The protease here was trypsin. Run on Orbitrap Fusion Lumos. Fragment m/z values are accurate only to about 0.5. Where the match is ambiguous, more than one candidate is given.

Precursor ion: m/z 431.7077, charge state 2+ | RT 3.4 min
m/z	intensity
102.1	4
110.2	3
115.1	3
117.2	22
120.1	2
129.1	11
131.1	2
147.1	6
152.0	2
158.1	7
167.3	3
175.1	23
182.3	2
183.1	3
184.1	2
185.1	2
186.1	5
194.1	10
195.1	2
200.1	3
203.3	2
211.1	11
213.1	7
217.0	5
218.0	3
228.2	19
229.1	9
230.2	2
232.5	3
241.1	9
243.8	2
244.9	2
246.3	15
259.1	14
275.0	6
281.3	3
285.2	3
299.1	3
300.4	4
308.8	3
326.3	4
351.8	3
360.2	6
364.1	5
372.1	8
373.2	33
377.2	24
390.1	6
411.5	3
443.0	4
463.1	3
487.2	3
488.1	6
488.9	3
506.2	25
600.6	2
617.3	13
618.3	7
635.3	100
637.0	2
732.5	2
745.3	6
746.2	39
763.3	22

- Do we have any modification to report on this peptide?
  Nope.

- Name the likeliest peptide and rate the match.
  VQEEMAR 0.99

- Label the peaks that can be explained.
  635.3 -> y5 | 373.2 -> y6-H2O 2+ | 506.2 -> y4 | 377.2 -> y3 | 175.1 -> y1 | 763.3 -> y6 | 228.2 -> b2 | 246.3 -> y2 | 617.3 -> b5 | 211.1 -> b2-NH3 | 158.1 -> y1-NH3 | 360.2 -> y3-NH3 | 745.3 -> y6-H2O | 200.1 -> a2